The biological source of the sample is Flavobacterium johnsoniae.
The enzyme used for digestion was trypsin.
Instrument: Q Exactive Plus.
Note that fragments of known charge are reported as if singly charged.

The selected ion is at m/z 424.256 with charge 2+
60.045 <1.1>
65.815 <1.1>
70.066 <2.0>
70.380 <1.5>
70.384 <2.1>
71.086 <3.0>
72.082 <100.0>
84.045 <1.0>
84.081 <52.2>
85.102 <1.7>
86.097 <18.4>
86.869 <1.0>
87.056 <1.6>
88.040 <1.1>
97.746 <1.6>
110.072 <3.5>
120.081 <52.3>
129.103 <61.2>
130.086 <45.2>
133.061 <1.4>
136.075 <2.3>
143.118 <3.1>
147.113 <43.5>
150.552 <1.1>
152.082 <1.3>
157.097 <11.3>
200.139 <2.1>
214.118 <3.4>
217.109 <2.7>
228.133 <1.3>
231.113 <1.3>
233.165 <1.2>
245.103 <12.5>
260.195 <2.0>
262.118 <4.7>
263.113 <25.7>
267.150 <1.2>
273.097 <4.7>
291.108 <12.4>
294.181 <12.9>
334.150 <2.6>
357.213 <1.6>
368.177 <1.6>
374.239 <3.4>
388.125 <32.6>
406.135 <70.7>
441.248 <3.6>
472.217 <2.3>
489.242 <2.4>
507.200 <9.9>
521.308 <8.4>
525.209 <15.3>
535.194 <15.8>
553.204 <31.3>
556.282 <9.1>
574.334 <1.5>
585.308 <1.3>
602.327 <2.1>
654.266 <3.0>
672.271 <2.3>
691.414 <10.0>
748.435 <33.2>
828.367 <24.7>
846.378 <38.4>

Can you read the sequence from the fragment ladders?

For precursor m/z 424.256 and charge 2+: neutral mass 846.497 Da.

The y series goes from the C-terminus, and its starting value is water plus a proton (19.018):
y1 147.113: +128.095 = K
y2 260.195: +113.082 = L/I
y3 374.239: +114.044 = N
y4 521.308: +147.069 = F
y6 691.414: +170.106 = tentatively A + V, or G + L/I, order unknown
y7 748.435: +57.021 = G
Whole peptide (MH+) minus the last y ion: 99.07 = V

Series: b; read from: N-terminus; start: a proton (1.007):
b? 157.097: +156.090 = tentatively R, or G + V, order unknown
b? 214.118: +57.021 = G

Given the precursor mass, the b ion at 214.118 and the y ion at 521.308 break bonds that are 113.09 apart: L/I

It matches VGGLFNIK, which is 846.496 Da by calculation. Telling L from I takes more than these masses.

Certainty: 99%
Assigned peaks: 72.082 -> imm V, 84.081 -> imm K-NH3, 86.097 -> imm L/I, 87.056 -> imm N, 120.081 -> imm F, 129.103 -> a(2), 130.086 -> y(1)-NH3, 147.113 -> y(1), 157.097 -> b(2), 200.139 -> internal NI-CO, 214.118 -> b(3), 228.133 -> internal NI, 260.195 -> y(2), 262.118 -> internal FN, 357.213 -> y(3)-NH3, 374.239 -> y(3), 521.308 -> y(4), 691.414 -> y(6), 748.435 -> y(7)